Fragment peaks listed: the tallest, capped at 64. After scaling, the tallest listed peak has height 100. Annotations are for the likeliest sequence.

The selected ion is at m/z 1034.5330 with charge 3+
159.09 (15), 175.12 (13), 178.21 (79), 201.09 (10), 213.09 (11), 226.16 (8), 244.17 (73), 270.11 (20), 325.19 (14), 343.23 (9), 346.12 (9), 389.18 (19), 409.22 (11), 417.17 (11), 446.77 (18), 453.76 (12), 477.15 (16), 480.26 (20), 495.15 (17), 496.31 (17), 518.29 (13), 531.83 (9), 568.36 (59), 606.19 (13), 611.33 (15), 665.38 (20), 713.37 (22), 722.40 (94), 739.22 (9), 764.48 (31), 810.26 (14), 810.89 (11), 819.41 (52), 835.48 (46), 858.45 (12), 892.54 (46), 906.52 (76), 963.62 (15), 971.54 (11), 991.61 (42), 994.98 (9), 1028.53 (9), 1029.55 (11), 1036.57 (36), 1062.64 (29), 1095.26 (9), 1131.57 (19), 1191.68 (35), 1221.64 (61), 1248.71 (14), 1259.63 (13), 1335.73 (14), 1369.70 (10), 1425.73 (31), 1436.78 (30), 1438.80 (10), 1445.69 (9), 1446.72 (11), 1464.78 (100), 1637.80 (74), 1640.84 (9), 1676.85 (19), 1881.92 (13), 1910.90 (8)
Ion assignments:
159.09  imm. W
175.12  y1
201.09  int AE
213.09  int PD
270.11  int PDG
325.19  int QPV
409.22  y3
446.77  b8^2
453.76  y9^2
480.26  y4
496.31  b9^2
518.29  y10^2
531.83  b10^2
568.36  b5
611.33  y11^2
665.38  y6
713.37  y13^2
722.40  y7
764.48  b7
810.89  y15-17^2
819.41  y15^2
835.48  y8
892.54  b8
906.52  y9
963.62  a9
991.61  b9
1028.53  precursor-18^3
1062.64  b10
1191.68  b11
1221.64  y11
1248.71  b12
1335.73  b13
1425.73  y13
1464.78  b14
1637.80  y15
1676.85  b16
1910.90  y18
Best hit: VLRAQPVQVAEGSEPDGFWEALGGKAAYR - 99%
Mods: none | Chemical formula: C139H213N39O42 | Calculated mass: 3100.5730 Da | Mass error: +1.3 ppm | Intensity explained: 69% | Bonds covered: 19 of 28 | Observed mass: 3100.577 Da

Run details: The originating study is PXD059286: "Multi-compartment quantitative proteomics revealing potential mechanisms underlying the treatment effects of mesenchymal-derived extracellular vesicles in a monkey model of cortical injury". Sample: Macaca mulatta. The sample: material: depleted plasma; health: cortical injury of primary motor cortex; time: 14 days after injury (before second infusion). The enzyme used for digestion was trypsin. The peptide ions were fragmented by HCD; the mass spectrometer was Orbitrap Fusion Lumos.